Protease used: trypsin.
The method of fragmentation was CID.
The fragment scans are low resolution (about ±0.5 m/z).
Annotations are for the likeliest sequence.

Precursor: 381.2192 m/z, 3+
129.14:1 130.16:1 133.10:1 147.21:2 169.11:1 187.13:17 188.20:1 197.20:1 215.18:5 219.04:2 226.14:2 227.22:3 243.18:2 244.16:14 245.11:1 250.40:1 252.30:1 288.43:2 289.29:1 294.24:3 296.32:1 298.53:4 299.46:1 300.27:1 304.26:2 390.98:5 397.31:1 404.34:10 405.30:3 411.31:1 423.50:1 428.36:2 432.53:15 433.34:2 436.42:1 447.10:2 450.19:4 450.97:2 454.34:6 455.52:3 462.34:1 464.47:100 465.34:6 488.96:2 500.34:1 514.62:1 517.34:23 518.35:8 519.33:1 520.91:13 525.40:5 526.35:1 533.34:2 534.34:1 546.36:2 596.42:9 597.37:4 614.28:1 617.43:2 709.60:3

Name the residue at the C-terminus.
Lysine, written K.

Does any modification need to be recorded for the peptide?
Yes, it has oxidation on M3.

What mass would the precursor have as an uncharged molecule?
1140.636 Da; that is (m/z − 1.00728) times 3.

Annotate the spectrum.
147.21 [y(1)] | 187.13 [a(2)] | 215.18 [b(2)] | 390.98 [y(8)^2] | 454.34 [y(4)] | 464.47 [y(9)^2] | 520.91 [y(10)^2] | 525.40 [y(5)] | 526.35 [y(5) M+1] | 596.42 [y(6)] | 597.37 [y(6) M+1] | 617.43 [b(6)] | 709.60 [y(7)]

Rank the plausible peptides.
TLM(+15.99)AIAAGLHK
Match probability: 0.99

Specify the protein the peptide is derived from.
Phosphate starvation-inducible protein PhoH (B9G79_14665, A0A1Z3NB83, Bdellovibrio bacteriovorus), residues 270 to 280 (other genes whose proteins hold it: 2).

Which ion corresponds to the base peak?
m/z 464.47 corresponds to y(9)^2, i.e. the last 9 residues (MAIAAGLHK), charge 2+.